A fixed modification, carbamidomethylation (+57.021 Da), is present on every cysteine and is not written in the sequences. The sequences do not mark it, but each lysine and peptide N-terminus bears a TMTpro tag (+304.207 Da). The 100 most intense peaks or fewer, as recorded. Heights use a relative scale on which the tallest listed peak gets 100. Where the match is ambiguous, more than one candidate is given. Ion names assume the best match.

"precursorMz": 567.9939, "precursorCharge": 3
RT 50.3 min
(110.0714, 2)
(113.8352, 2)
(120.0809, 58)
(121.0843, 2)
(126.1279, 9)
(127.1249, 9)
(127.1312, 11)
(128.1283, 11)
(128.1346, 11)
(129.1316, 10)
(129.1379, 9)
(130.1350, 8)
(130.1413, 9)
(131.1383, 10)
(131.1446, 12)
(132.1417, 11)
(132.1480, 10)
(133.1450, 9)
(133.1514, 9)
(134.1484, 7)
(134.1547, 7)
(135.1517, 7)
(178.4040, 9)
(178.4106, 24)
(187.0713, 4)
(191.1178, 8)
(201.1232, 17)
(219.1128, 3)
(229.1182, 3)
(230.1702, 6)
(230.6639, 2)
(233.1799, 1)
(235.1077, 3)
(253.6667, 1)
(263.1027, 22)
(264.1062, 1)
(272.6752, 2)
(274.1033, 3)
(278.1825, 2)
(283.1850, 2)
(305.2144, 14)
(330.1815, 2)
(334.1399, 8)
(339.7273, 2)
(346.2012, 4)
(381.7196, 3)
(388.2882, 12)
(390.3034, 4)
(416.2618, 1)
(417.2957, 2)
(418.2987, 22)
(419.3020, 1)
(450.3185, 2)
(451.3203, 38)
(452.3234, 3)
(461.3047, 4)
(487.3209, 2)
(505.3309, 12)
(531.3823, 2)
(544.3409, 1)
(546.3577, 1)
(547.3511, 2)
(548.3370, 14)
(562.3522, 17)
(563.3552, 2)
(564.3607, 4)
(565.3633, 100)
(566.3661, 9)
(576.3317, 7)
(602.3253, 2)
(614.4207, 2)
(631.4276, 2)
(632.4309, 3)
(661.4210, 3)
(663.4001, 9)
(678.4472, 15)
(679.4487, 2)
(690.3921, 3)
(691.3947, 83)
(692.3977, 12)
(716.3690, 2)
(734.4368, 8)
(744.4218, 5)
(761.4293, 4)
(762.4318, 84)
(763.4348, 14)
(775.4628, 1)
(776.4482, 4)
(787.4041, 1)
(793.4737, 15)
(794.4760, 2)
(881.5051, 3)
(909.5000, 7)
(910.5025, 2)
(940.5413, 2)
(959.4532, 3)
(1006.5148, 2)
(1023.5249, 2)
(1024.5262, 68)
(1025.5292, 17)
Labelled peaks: 565.36 [y2+] | 762.43 [b5+] | 691.39 [b4+] | 1024.53 [b7+] | 120.08 [Imm-F] | 451.32 [y1+] | 418.30 [b1+] | 263.10 [FD internal] | 201.12 [DI-CO internal] | 1025.53 [b7+ 13C] | 562.35 [b3+] | 793.47 [y4+] | 678.45 [y3+] | 763.43 [b5+ 13C] | 548.34 [y2-NH3+] | 305.21 [whole tag] | 505.33 [b2+] | 131.14 [reporter ion] | 692.40 [b4+ 13C] | 128.13 [reporter ion] | 132.14 [reporter ion] | 127.13 [reporter ion] | 128.13 [reporter ion] | 129.13 [reporter ion] | 132.15 [reporter ion] | 131.14 [reporter ion] | 126.13 [reporter ion] | 130.14 [reporter ion] | 566.37 [y2+ 13C] | 127.12 [reporter ion] | 129.14 [reporter ion] | 133.15 [reporter ion] | 663.40 [a4+] | 133.15 [reporter ion] | 734.44 [a5+] | 334.14 [AFD internal] | 191.12 [AF-CO internal] | 130.14 [reporter ion] | 909.50 [b6+] | 134.15 [reporter ion] | 134.15 [reporter ion] | 135.15 [reporter ion] | 744.42 [b5-H2O+] | 187.07 [GE internal] | 776.45 [y4-NH3+] | 390.30 [a1+] | 219.11 [AF internal] | 229.12 [DI internal] | 452.32 [y1+ 13C] | 274.10 [SGE internal] | 661.42 [y3-NH3+] | 235.11 [FD-CO internal] | 881.51 [a6+] | 679.45 [y3+ 13C] | 794.48 [y4+ 13C] | 121.08 [Imm-F 13C] | 1006.51 [b7-H2O+] | 283.19 [y2++] | 940.54 [y5+] | 910.50 [b6+ 13C] | 563.36 [b3+ 13C] | 487.32 [b2-H2O+] | 547.35 [y2-H2O+] | 339.73 [y3++] | 419.30 [b1+ 13C] | 264.11 [FD internal 13C] | 775.46 [y4-H2O+] | 544.34 [b3-H2O+]
Likeliest peptide: LSGEAFDINK [firm]
PTMs: only the fixed ones
Molecular formula: C64[13C]14H126N14[15N]4O23
Backbone bonds with an ion: 9 of 9
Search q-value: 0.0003
Organism: Homo sapiens
Order taken from the database: none

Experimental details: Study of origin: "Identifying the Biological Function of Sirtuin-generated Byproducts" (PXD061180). Taxon: Homo sapiens. Sample conditions: strain: HCT116; material: cell lysate; extract: soluble fraction after 48-58 °C heat gradient; multiplexed treatments: water control, O-acetyl-ADP-ribose, ADP-ribose, nicotinamide, NAD, AMP (1 mM each). The proteins underwent trypsin digestion. Setup: Orbitrap Fusion Lumos, HCD.